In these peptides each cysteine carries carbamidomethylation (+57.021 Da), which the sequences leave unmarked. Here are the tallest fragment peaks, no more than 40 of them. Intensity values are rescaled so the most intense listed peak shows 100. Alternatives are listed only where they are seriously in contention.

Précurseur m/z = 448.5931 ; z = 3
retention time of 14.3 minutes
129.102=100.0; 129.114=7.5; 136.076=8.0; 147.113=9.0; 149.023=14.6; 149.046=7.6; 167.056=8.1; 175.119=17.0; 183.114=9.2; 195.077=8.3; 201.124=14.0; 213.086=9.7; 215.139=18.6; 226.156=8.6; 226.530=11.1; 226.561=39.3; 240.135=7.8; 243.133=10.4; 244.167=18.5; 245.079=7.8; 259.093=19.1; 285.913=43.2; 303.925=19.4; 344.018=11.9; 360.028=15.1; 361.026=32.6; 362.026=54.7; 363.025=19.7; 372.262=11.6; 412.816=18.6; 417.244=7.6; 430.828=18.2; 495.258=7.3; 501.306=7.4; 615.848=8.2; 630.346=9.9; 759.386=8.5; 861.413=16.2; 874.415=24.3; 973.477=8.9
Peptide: IKIKNDSQIER, probability 90%
Modified residues: none
Calculated monoisotopic mass: 1342.7569 Da
Observed mass: 1342.757 Da
Residues whose order the peaks leave open: K2-I3, N5-Q8, I9-E10
Assigned peaks:
129.102=100.0 [?]; 129.114=7.5 [immonium R]; 136.076=8.0 [?]; 147.113=9.0 [?]; 149.023=14.6 [?]; 149.046=7.6 [?]; 167.056=8.1 [?]; 175.119=17.0 [y1+]; 183.114=9.2 [?]; 195.077=8.3 [?]; 201.124=14.0 [?]; 213.086=9.7 [?]; 215.139=18.6 [?]; 226.156=8.6 [?]; 226.530=11.1 [?]; 226.561=39.3 [?]; 240.135=7.8 [?]; 243.133=10.4 [?]; 244.167=18.5 [?]; 245.079=7.8 [?]; 259.093=19.1 [?]; 285.913=43.2 [?]; 303.925=19.4 [?]; 344.018=11.9 [?]; 360.028=15.1 [?]; 361.026=32.6 [?]; 362.026=54.7 [?]; 363.025=19.7 [?]; 372.262=11.6 [?]; 412.816=18.6 [?]; 417.244=7.6 [y3+]; 430.828=18.2 [?]; 495.258=7.3 [y8++]; 501.306=7.4 [?]; 615.848=8.2 [y10++]; 630.346=9.9 [?]; 759.386=8.5 [?]; 861.413=16.2 [y7+]; 874.415=24.3 [?]; 973.477=8.9 [?]

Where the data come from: The sample under study is from Fomitopsis pinicola. Digestion enzyme: trypsin. Acquisition was done on Orbitrap Exploris 480.